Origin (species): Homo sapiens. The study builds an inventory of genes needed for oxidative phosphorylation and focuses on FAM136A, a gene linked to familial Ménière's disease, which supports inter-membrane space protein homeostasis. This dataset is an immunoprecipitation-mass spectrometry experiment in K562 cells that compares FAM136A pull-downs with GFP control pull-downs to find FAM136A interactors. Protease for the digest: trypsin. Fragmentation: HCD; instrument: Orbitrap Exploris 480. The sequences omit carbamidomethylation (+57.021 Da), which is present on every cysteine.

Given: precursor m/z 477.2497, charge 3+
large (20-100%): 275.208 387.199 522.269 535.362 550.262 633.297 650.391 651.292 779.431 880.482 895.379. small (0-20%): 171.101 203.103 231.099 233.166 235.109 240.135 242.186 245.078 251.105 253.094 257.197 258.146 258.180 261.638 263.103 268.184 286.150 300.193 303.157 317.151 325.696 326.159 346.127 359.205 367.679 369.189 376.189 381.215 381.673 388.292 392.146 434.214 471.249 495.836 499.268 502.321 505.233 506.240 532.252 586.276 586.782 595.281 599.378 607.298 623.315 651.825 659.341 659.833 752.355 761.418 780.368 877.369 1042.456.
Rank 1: RETYTEDFIKK
Certainty: 99%
Modified residues: none
Elemental formula: C64H100N16O21
Precursor mass error: +1.7 ppm
Cleavages seen: 8 of 10
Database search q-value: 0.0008
From protein: Small ribosomal subunit protein uS9m (MRPS9, P82933)
Protein's organism: Homo sapiens
Stretches of unproven order: R1-E2
Matched peaks:
203.103	int. ET-CO
231.099	int. ET
235.109	int. DF-CO
242.186	int. IK
245.078	int. ED
257.197	y2-H2O
258.180	y2-NH3
263.103	int. DF
268.184	y4^2
275.208	y2
286.150	b2
317.151	b5-H2O^2
325.696	y5^2
326.159	b5^2
346.127	int. TED
359.205	a3
369.189	b3-H2O
376.189	int. DFI
381.215	y6-H2O^2
381.673	b6-H2O^2
387.199	b3
388.292	y3
392.146	int. EDF
471.249	parent-H2O^3
505.233	int. EDFI
522.269	y8^2
532.252	b4-H2O
535.362	y4
550.262	b4
633.297	b5-H2O
650.391	y5
761.418	y6-H2O
779.431	y6
877.369	b7-H2O
880.482	y7
895.379	b7
1042.456	b8